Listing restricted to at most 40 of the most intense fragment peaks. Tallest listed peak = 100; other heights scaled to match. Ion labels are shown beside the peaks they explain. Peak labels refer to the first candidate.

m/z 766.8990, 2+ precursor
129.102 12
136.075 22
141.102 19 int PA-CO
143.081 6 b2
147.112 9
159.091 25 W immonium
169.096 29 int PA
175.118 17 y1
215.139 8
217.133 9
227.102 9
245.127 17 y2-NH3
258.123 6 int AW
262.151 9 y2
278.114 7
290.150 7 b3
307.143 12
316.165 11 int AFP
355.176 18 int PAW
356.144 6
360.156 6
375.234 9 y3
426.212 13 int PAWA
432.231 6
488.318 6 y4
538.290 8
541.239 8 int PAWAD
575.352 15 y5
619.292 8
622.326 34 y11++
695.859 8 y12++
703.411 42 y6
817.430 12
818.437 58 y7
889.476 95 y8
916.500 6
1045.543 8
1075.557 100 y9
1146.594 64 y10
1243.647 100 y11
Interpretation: AAFPAWADQSILSR [almost certain, 99%]
Chemical formula: C70H105N19O20
Precursor neutral mass: 1531.783 Da
Residues whose order the peaks leave open: none

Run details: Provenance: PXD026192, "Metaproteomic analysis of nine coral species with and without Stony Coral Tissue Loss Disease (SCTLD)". Conditions of this sample: organism: Pseudodiploria clivosa; material: coral nubbin (tissue with skeleton). The protein sample was treated with trypsin for digestion. The peptides were measured on Orbitrap Fusion Lumos.